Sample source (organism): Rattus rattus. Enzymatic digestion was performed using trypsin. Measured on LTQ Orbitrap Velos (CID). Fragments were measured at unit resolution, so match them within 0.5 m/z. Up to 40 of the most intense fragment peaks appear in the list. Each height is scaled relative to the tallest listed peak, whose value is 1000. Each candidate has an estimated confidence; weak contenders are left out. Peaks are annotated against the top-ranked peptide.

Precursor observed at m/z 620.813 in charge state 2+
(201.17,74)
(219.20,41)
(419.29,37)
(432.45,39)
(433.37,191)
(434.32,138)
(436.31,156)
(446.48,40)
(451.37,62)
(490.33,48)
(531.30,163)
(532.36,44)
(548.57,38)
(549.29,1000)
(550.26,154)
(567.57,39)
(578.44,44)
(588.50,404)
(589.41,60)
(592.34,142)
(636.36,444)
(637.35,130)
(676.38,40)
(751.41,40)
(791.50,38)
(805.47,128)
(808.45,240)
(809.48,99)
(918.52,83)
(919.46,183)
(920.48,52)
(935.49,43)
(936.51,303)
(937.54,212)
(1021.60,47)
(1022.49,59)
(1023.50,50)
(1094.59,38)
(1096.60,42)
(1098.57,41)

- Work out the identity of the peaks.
  436.31 is y_3, 636.36 is y_5, 751.41 is y_6, 808.45 is y_7, 433.37 is b_1, 490.33 is b_2, 676.38 is b_4, 805.47 is b_5, 419.29 is y_3-NH3, 791.50 is y_7-NH3, 588.50 is b_3-NH3, 935.49 is b_6-NH3, 589.41 is b_3-NH3 iso1, 637.35 is y_5 iso1, 809.48 is y_7 iso1

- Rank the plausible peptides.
  * [+304.2054]-QGDAEFNR (99%)

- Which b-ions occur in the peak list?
  b1, b2, b4 and b5.

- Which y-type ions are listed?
  y3, y5, y6 and y7.

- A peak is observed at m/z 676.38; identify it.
  At m/z 676.38: b_4, corresponding to the first 4 residues (QGDA), charge 1+.

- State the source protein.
  Alpha-actinin-4 (Actn4, Q9QXQ0, Rattus norvegicus), residues 806 to 813 (not unique: other genes encoding it, 3).